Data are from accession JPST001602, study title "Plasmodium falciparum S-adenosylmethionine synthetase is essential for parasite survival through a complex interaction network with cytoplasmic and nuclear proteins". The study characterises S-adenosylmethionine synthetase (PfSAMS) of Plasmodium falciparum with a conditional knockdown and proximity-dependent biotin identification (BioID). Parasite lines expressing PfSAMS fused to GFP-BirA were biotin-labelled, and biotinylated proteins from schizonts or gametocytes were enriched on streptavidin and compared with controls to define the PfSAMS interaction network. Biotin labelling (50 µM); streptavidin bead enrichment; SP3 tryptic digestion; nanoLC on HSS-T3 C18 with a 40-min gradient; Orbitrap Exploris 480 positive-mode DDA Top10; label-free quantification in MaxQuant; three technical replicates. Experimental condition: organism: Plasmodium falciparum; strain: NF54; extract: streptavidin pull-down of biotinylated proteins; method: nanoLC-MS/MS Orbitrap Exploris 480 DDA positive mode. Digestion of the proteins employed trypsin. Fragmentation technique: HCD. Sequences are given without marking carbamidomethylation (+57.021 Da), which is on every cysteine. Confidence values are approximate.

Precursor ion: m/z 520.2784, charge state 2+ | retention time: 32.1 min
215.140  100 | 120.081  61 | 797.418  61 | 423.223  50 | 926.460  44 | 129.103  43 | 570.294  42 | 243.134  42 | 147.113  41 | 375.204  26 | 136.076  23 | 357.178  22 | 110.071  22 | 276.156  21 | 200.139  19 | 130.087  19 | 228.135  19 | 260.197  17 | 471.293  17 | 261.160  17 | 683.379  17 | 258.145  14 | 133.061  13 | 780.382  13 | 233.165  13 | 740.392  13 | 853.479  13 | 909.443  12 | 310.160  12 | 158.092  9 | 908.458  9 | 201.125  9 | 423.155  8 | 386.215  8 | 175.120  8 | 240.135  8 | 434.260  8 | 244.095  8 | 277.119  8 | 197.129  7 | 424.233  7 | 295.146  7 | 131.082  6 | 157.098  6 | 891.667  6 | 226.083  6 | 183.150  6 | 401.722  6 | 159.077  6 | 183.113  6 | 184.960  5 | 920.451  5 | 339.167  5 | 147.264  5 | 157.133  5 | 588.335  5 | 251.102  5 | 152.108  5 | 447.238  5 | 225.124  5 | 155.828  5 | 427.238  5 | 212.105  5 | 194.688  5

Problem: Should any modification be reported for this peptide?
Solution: No.

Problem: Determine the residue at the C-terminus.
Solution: K, that is, lysine.

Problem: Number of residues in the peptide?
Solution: Residue count: 8.

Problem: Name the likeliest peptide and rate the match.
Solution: LENLFFEK (firm)

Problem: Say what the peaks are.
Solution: y1+ (147.113) | y2+ (276.156) | y3+ (423.223) | y4+ (570.294) | y5+ (683.379) | y6+ (797.418) | y7+ (926.460) | b2+ (243.134) | b3+ (357.178) | y1-H2O+ (129.103) | y1-NH3+ (130.087) | y2-H2O+ (258.145) | y7-H2O+ (908.458) | y7-NH3+ (909.443) | b2-H2O+ (225.124) | b3-H2O+ (339.167) | a2+ (215.140) | int. NL-CO (200.139) | int. EN-H2O (226.083) | int. NL (228.135) | int. LF-CO (233.165) | int. EN (244.095) | int. LF (261.160) | int. FE (277.119) | int. FF (295.146) | int. NLF (375.204) | F immonium (120.081)

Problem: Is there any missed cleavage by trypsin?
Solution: Zero missed sites.